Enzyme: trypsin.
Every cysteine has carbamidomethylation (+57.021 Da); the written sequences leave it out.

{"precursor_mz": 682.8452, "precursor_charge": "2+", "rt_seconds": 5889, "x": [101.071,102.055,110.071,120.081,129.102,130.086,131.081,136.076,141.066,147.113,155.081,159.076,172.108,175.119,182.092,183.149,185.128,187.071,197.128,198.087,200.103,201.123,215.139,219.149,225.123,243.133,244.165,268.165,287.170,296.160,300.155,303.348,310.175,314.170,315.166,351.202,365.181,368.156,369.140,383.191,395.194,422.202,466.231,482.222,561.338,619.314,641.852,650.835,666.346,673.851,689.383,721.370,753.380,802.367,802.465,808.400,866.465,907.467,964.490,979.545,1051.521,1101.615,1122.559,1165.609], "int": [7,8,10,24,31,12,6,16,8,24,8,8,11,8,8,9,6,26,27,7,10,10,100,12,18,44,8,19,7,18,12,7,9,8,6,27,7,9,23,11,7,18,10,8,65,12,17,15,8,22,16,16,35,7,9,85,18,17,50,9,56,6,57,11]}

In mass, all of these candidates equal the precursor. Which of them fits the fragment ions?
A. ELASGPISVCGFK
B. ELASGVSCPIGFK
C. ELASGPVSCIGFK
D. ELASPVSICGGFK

B fits best.

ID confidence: 99%
Interpreted peaks:
| m/z | ion |
|---|---|
| 147.113 | y(1) |
| 351.202 | y(3) |
| 561.338 | y(5) |
| 721.370 | y(6) |
| 808.400 | y(7) |
| 907.467 | y(8) |
| 964.490 | y(9) |
| 1051.521 | y(10) |
| 1122.559 | y(11) |
| 243.133 | b(2) |
| 314.170 | b(3) |
| 129.102 | y(1)-H2O |
| 130.086 | y(1)-NH3 |
| 225.123 | b(2)-H2O |
| 296.160 | b(3)-H2O |
| 383.191 | b(4)-H2O |
| 102.055 | a(1) |
| 215.139 | a(2) |
| 131.081 | internal-AS-CO |
| 141.066 | internal-AS-H2O |
| 159.076 | internal-AS |
| 185.128 | internal-LA |
| 268.165 | internal-PIG |
| 315.166 | internal-ASGV |
| 120.081 | imm(F) |